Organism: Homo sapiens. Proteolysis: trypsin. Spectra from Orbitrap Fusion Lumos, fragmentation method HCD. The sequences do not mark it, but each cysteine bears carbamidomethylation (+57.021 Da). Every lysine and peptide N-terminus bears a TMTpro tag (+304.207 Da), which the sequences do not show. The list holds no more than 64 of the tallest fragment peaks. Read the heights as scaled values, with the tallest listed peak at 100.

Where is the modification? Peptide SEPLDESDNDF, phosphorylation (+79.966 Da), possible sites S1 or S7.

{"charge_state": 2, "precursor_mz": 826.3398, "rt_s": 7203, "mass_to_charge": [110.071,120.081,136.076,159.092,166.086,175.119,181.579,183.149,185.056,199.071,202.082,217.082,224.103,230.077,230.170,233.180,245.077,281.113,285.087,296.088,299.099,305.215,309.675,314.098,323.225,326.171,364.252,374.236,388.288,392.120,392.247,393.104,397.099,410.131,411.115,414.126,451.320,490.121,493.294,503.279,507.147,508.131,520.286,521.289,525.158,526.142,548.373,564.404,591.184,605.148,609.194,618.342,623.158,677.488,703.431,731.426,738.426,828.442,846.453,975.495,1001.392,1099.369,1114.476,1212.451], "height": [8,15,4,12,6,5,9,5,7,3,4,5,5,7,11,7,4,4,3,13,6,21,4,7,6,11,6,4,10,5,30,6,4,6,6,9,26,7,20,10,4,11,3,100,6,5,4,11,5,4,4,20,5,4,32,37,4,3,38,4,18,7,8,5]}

The ion evidence from b2 at 521.289, b4 at 731.426 and b5 at 846.453 matches a modified S7 and not a modification on S1. The site is S7, and the peptide is written SEPLDES[+79.9663]DNDF.

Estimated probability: 99%
Fragment ions: y1 166.09; y2 281.11; b1 392.25; b2 521.29; b3 618.34; b4 731.43; b5 846.45; b6 975.50; b2-H2O 503.28; b5-H2O 828.44; a1 364.25; a2 493.29; a4 703.43; DN-CO internal 202.08; DE-CO internal 217.08; DN internal 230.08; DE internal 245.08; PLD internal 326.17; LDES[+79.9663] internal 525.16; immonium F 120.08; cleaved tag 305.22